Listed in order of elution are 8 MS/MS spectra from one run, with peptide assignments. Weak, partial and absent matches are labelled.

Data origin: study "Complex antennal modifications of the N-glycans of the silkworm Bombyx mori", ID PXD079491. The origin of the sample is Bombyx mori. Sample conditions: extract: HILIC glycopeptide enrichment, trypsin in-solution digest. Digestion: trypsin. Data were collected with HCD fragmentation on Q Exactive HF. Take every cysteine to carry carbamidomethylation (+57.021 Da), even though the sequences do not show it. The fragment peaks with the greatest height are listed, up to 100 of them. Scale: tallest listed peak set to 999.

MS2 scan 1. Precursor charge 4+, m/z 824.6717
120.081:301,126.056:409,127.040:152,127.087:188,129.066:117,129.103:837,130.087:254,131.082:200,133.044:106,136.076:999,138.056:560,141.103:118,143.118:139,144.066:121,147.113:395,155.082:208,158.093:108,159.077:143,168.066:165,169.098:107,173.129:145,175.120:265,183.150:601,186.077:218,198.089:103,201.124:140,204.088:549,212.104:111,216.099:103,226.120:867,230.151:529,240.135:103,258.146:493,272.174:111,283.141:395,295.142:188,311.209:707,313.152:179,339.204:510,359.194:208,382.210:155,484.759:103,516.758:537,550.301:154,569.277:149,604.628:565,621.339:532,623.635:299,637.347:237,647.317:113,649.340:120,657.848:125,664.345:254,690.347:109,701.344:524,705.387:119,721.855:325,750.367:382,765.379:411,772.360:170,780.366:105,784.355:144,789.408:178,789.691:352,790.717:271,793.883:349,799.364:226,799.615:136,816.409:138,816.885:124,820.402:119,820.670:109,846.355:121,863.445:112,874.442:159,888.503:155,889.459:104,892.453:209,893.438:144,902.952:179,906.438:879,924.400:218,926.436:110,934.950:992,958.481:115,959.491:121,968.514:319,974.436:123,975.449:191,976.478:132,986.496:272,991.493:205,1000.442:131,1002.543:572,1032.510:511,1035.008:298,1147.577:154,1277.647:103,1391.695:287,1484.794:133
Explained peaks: 175.120 is y1 +R, 272.174 is y2 +P, 701.344 is y6, 1032.510 is y9 +PPH, 516.758 is y9++, 721.855 is y14++, 750.367 is y15++ +G, 793.883 is y16++ +S, 906.438 is y18++ +PQ, 604.628 is y18+++, 934.950 is y19++ +G, 623.635 is y19+++, 991.493 is y20++ +L, 1035.008 is y21++ +S, 690.347 is y21+++, 765.379 is y23+++ +PQ, 892.453 is y27+++, 986.496 is y30+++ +PGQ, 129.066 is b2 +AG, 226.120 is b3 +P, 339.204 is b4 +I, 621.339 is b7 +PGQ, 888.503 is b10 +PGL, 1002.543 is b11 +N, 1484.794 is b16, 158.093 is y1-NH3, 637.347 is y6-CH4SO, 968.514 is y9-CH4SO, 484.759 is y9-CH4SO++, 874.442 is y18-CH4SO++, 902.952 is y19-CH4SO++, 926.436 is y19-NH3++, 959.491 is y20-CH4SO++, 311.209 is a4, 212.104 is internal GPG, 240.135 is internal SLG-H2O, 258.146 is internal SLG, 283.141 is internal PGQ, 295.142 is internal PQS-H2O, 313.152 is internal PQS, 382.210 is internal PGLN, 550.301 is internal PGQPGL
Call: AGPIPGQPGLNPQSLGPQSGPGQGAPPHPGQM(ox)PR, very likely, 95%
Theoretical neutral mass: 3294.6316 Da
Explained intensity: 52%
Cleavages seen: 17 of 33
Order taken from the database: A1-G2, P5-Q7, P8-L10, P12-Q13, P17-Q18, P21-A25, P26-H28, P29-M32

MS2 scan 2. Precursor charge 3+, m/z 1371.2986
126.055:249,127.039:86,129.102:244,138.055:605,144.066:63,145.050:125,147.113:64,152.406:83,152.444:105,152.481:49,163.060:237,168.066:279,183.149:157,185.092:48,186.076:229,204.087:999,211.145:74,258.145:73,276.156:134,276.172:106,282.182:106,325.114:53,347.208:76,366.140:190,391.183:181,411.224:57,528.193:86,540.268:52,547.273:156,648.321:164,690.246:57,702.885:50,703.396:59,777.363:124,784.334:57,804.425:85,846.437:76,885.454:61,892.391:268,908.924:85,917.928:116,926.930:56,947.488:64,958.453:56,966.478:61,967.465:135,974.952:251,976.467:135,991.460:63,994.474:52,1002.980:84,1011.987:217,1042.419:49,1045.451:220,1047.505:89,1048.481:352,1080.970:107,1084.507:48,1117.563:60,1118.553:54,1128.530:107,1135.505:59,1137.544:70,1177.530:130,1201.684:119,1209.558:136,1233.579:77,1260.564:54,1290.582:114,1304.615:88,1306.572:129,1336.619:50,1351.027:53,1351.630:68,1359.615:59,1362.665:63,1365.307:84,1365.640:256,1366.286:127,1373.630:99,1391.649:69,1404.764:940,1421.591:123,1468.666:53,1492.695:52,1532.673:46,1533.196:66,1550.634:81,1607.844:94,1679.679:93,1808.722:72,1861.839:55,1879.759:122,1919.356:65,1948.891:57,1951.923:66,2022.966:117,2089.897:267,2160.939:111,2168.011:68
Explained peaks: 147.113 is y1 +K, 276.156 is y2 +E, 391.183 is y3 +D, 547.273 is y5 +GV, 648.321 is y6 +T, 777.363 is y7 +E, 892.391 is y8 +D, 991.460 is y9 +V, 1048.481 is y10 +G, 1177.530 is y11 +E, 1306.572 is y12 +E, 1421.591 is y13 +D, 1550.634 is y14 +E, 1679.679 is y15 +E, 1808.722 is y16 +E, 1879.759 is y17 +A, 2089.897 is y19 +PI, 1045.451 is y19++, 2160.939 is y20 +A, 1080.970 is y20++, 276.172 is b2 +FK, 347.208 is b3 +A, 846.437 is b8, 947.488 is b9 +T, 1118.553 is b11 +GN, 1233.579 is b12 +D, 1304.615 is b13 +A, 1391.649 is b14 +S, 1492.695 is b15 +T, 926.930 is b19++, 1951.923 is b20 +V, 976.467 is b20++, 2022.966 is b21 +A, 1011.987 is b21++, 129.102 is y1-H2O, 258.145 is y2-H2O, 1373.630 is b14-H2O, 917.928 is b19-H2O++, 967.465 is b20-H2O++, 1002.980 is b21-H2O++, 282.182 is internal API, 411.224 is internal PIAE, 540.268 is internal PIAEE
Call: FKAPETTATGNDASTTGTTVAPIAEEEDEEGVDETGVDEK, near certain, 99%
Theoretical neutral mass: 4110.8401 Da
Explained intensity: 40%
Cleavages seen: 28 of 39
Species: Bombyx mori
Order taken from the database: F1-K2, P4-A8, G10-N11, T16-T19, P22-I23, G36-V37

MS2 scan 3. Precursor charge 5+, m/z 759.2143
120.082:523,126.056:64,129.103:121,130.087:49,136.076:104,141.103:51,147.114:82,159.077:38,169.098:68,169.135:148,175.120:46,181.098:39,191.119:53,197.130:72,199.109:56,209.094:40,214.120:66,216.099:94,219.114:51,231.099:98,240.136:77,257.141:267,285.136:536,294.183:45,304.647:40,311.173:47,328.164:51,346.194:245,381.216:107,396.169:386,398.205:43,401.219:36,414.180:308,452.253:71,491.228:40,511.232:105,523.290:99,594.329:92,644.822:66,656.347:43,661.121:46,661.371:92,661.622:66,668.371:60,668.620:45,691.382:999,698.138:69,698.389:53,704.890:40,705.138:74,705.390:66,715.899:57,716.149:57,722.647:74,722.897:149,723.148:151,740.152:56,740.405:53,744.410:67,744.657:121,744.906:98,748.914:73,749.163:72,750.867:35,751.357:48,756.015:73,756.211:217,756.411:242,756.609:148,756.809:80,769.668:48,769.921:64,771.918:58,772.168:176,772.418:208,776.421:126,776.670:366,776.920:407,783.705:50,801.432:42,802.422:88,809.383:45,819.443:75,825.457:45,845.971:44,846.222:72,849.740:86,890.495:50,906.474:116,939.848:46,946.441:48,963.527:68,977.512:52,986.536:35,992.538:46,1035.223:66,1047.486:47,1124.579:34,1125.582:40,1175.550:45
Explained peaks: 147.114 is y1 +K, 294.183 is y2 +F, 381.216 is y3 +S, 452.253 is y4 +A, 523.290 is y5 +A, 594.329 is y6 +A, 691.382 is y7 +P, 346.194 is y7++, 819.443 is y8 +Q, 906.474 is y9 +S, 977.512 is y10 +A, 1124.579 is y11 +F, 285.136 is b2 +HF, 414.180 is b3 +E, 511.232 is b4 +P, 304.647 is b5++ +P, 801.432 is b14++, 129.103 is y1-H2O, 130.087 is y1-NH3, 401.219 is y8-H2O++, 396.169 is b3-H2O, 257.141 is a2, 141.103 is internal PA-CO, 159.077 is internal AS, 169.098 is internal PA, 169.135 is internal PV-CO, 191.119 is internal FA-CO, 197.130 is internal PV, 214.120 is internal AAA, 216.099 is internal SQ, 219.114 is internal FA, 240.136 is internal PAA, 311.173 is internal PAAA, 398.205 is internal PAAAS, 120.082 is Imm-F, 1125.582 is y11 isotope
Call: HFEPPPSTITLRPQPPVHQKPSPVFASQPAAASFK, very likely, 90%
Theoretical neutral mass: 3790.9947 Da
Explained intensity: 49%
Cleavages seen: 16 of 34
Order taken from the database: H1-F2, P6-Q14, P15-V24

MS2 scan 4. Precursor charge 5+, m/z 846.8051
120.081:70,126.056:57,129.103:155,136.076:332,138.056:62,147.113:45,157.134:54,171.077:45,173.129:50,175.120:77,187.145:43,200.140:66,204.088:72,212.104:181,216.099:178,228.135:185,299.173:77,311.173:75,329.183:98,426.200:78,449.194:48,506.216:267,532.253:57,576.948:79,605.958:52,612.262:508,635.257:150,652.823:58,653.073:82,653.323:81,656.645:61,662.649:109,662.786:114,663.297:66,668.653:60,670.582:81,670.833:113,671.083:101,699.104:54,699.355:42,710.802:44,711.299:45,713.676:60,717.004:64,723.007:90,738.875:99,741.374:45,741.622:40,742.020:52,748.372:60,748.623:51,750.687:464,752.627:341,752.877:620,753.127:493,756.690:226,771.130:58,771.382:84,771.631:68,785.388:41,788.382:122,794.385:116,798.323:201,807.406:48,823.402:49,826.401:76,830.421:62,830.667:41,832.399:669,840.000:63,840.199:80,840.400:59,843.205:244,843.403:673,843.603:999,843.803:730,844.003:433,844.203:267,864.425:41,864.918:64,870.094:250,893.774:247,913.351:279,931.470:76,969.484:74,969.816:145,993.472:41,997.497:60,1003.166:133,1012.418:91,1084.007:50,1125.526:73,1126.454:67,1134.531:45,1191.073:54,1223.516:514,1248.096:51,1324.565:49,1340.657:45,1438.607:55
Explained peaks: 175.120 is y1 +R, 449.194 is y4 +GGC, 506.216 is y5 +G, 635.257 is y6 +E, 798.323 is y7 +Y, 913.351 is y8 +D, 1012.418 is y9 +V, 1126.454 is y10 +N, 1223.516 is y11 +P, 612.262 is y11++, 1324.565 is y12 +T, 662.786 is y12++, 1438.607 is y13 +N, 532.253 is b4, 738.875 is b12++, 807.406 is b13++ +H, 864.918 is b14++ +D, 576.948 is b14+++, 605.958 is b15+++ +S, 668.653 is b17+++ +ST, 1084.007 is b18++ +Y, 723.007 is b18+++, 1134.531 is b19++ +T, 756.690 is b19+++, 1191.073 is b20++ +I, 794.385 is b20+++, 1248.096 is b21++ +N, 832.399 is b21+++, 870.094 is b22+++ +L, 893.774 is b23+++ +A, 931.470 is b24+++ +L, 969.484 is b25+++ +N, 1003.166 is b26+++ +T, 710.802 is y13-H2O++, 711.299 is y13-NH3++, 993.472 is b17-H2O++, 1125.526 is b19-H2O++, 843.205 is p-H2O^5, 843.403 is p-NH3^5, 200.140 is internal IN-CO, 212.104 is internal PN, 216.099 is internal NT, 228.135 is internal IN, 299.173 is internal NLA, 311.173 is internal PNV, 329.183 is internal TIN, 426.200 is internal PNVD, 136.076 is Imm-Y, 843.603 is p-NH3^5 isotope, 843.803 is p-NH3^5 2nd isotope, 844.003 is p-NH3^5 3rd isotope, 969.816 is b25+++ isotope
Call: YRPDEQPSLRPHHDSSTYTINLALNTPNVDYEGGGCR, near certain, 99%
Theoretical neutral mass: 4228.9621 Da
Explained intensity: 66%
Cleavages seen: 23 of 36
Order taken from the database: Y1-D4, E5-H12, S16-T17, G34-C36

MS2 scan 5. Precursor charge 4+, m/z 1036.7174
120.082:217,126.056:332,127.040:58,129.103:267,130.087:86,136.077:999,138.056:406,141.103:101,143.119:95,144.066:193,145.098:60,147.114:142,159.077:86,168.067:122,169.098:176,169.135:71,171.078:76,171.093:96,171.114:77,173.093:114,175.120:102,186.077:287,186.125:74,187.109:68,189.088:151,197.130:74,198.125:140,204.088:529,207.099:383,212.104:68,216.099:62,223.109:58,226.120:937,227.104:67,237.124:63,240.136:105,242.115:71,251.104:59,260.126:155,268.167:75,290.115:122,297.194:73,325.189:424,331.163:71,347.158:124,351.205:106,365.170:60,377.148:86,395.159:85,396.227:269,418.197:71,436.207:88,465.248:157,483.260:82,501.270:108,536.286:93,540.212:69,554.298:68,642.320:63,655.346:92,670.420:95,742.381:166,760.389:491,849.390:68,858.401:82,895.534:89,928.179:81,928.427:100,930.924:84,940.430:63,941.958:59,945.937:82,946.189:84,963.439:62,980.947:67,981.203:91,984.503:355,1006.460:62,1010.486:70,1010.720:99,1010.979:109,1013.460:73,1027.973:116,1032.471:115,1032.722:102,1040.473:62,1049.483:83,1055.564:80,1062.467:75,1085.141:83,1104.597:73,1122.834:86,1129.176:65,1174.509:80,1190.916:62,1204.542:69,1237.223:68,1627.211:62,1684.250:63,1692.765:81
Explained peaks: 207.099 is y2 +TS, 365.170 is y4 +SA, 436.207 is y5 +A, 760.389 is y8 +PQV, 395.159 is b4, 1174.509 is b11, 858.401 is b16++, 1013.460 is b18++ +YF, 1692.765 is b31++, 189.088 is y2-H2O, 260.126 is y3-H2O, 347.158 is y4-H2O, 418.197 is y5-H2O, 742.381 is y8-H2O, 290.115 is b3-H2O, 377.148 is b4-H2O, 540.212 is b5-H2O, 849.390 is b16-H2O++, 930.924 is b17-H2O++, 1040.473 is b19-NH3++, 1627.211 is b30-H2O++, 1684.250 is b31-NH3++, 1032.471 is p-NH3++++, 325.189 is internal PQV, 331.163 is internal ASAT, 396.227 is internal PQVA, 483.260 is internal PQVAS, 554.298 is internal PQVASA, 120.082 is Imm-F, 136.077 is Imm-Y, 1032.722 is p-NH3++++ isotope
Call: GSYSYTNTDGKPETITYFADETGYHAQGESIPQVASATS, toss-up, 60%

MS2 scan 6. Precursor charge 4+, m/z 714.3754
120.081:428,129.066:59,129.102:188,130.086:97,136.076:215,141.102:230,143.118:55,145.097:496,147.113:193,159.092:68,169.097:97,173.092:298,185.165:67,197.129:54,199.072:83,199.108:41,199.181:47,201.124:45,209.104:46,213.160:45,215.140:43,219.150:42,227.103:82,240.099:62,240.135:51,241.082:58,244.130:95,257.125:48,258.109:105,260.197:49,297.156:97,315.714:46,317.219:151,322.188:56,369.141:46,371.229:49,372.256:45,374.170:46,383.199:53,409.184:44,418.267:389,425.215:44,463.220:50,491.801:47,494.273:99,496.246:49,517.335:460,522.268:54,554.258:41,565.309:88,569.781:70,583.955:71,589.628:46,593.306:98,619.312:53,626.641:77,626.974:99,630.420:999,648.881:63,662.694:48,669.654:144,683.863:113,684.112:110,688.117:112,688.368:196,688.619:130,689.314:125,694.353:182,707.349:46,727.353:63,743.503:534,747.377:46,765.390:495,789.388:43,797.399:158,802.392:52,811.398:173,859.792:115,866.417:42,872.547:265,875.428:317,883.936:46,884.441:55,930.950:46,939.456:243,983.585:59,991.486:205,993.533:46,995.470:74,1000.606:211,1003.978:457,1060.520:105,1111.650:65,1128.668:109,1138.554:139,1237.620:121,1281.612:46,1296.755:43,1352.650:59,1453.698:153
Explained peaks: 147.113 is y1 +K, 260.197 is y2 +I, 317.219 is y3 +G, 418.267 is y4 +T, 517.335 is y5 +V, 630.420 is y6 +L, 315.714 is y6++, 743.503 is y7 +I, 372.256 is y7++, 872.547 is y8 +E, 1000.606 is y9 +Q, 129.102 is y1-H2O, 130.086 is y1-NH3, 201.124 is y4-NH3++, 983.585 is y9-NH3, 491.801 is y9-H2O++, 258.109 is internal ADA, 322.188 is internal IHA, 371.229 is internal LVTG, 120.081 is Imm-F
Call: FAPIHADAPPFVEM(ox)SVEQEILVTGIK, very likely, 90%
Theoretical neutral mass: 2853.4623 Da
Explained intensity: 34%
Cleavages seen: 9 of 25
Order taken from the database: F1-E17

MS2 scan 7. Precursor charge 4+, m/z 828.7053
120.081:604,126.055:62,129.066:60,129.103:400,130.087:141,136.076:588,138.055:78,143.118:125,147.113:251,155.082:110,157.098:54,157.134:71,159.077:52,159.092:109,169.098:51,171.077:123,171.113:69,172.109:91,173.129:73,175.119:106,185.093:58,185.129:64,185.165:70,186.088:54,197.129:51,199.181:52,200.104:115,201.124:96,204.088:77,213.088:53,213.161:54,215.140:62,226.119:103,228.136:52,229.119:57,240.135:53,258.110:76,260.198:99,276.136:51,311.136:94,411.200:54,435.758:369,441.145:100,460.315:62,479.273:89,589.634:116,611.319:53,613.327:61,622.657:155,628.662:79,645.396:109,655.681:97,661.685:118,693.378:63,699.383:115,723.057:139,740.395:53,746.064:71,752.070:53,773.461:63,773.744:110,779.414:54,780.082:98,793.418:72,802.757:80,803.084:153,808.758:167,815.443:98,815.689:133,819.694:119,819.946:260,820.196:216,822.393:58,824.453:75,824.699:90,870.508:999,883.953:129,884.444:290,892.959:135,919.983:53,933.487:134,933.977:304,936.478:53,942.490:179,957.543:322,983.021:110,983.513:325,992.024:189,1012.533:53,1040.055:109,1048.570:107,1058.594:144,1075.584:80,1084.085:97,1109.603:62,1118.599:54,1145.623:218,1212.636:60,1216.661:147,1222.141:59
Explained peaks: 147.113 is y1 +K, 260.198 is y2 +I, 460.315 is y4 +TV, 645.396 is y6 +GQ, 773.461 is y7 +Q, 870.508 is y8 +P, 435.758 is y8++, 957.543 is y9 +S, 479.273 is y9++, 1058.594 is y10 +T, 1145.623 is y11 +S, 1216.661 is y12 +A, 200.104 is b2 +QA, 740.395 is b7, 892.959 is b16++, 942.490 is b17++ +V, 628.662 is b17+++, 992.024 is b18++ +V, 661.685 is b18+++, 1048.570 is b19++ +L, 699.383 is b19+++, 1084.085 is b20++ +A, 723.057 is b20+++, 752.070 is b21+++ +S, 129.103 is y1-H2O, 130.087 is y1-NH3, 311.136 is b3-NH3, 883.953 is b16-H2O++, 884.444 is b16-NH3++, 933.487 is b17-H2O++, 933.977 is b17-NH3++, 983.021 is b18-H2O++, 983.513 is b18-NH3++, 1040.055 is b19-NH3++, 1118.599 is b21-H2O++, 1212.636 is b23-H2O++, 172.109 is a2, 157.098 is internal SP-CO, 157.134 is internal LA-CO, 159.077 is internal TG, 173.129 is internal TV-CO, 185.093 is internal SP, 185.129 is internal LA, 185.165 is internal VL-CO, 186.088 is internal QG, 201.124 is internal TV, 213.161 is internal VL, 226.119 is internal PQ, 229.119 is internal EV, 411.200 is internal PQGQ, 611.319 is internal PQGQTV
Call: QAQGELLLEHLQHTGEVVLASTSPQGQTVIK, near certain, 98%
Theoretical neutral mass: 3310.7521 Da
Explained intensity: 58%
Cleavages seen: 15 of 30
Order taken from the database: Q1-A2, Q3-L7, L8-E16, G26-Q27, T28-V29

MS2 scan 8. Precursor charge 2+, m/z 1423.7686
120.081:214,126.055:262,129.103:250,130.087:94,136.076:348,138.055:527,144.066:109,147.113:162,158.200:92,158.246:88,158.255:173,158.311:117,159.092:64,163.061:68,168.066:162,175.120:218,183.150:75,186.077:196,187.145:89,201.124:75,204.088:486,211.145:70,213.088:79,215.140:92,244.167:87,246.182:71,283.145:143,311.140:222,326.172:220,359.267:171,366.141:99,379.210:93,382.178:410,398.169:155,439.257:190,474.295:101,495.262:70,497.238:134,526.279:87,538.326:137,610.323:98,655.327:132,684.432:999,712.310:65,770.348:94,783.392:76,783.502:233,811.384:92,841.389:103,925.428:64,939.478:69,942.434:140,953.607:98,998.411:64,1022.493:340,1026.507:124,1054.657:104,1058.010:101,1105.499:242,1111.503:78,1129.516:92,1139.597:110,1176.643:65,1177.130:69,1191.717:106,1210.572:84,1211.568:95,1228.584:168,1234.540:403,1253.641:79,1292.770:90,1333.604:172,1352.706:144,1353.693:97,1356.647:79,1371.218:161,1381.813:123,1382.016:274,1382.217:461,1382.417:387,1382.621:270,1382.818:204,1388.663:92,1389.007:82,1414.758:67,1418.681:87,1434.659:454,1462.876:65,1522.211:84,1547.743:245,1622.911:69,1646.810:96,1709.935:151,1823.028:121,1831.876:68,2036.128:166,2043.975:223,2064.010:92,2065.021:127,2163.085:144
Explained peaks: 147.113 is y1 +K, 246.182 is y2 +V, 359.267 is y3 +L, 474.295 is y4 +D, 684.432 is y6 +PL, 783.502 is y7 +V, 953.607 is y9 +AV, 1054.657 is y10 +T, 1191.717 is y11 +H, 1292.770 is y12 +T, 1462.876 is y14 +GL, 1622.911 is y15 +C, 1709.935 is y16 +S, 1823.028 is y17 +L, 2036.128 is y20 +GGV, 311.140 is b2 +YF, 382.178 is b3 +A, 495.262 is b4 +L, 712.310 is b6 +CG, 811.384 is b7 +V, 925.428 is b9 +GG, 2064.010 is b20, 2163.085 is b21 +V, 129.103 is y1-H2O, 130.087 is y1-NH3, 283.145 is a2, 783.392 is a7, 1414.758 is p-H2O++, 326.172 is internal PLD, 439.257 is internal PLDL, 538.326 is internal PLDLV, 120.081 is Imm-F, 136.076 is Imm-Y, 2065.021 is b20 isotope
Call: YFALCGVGGVLSCGLTHTAVVPLDLVK, near certain, 99%
Theoretical neutral mass: 2845.4870 Da
Explained intensity: 36%
Cleavages seen: 20 of 26
Species: Bombyx mori
Order taken from the database: Y1-F2, C5-G6, G14-L15, A19-V20, P22-L23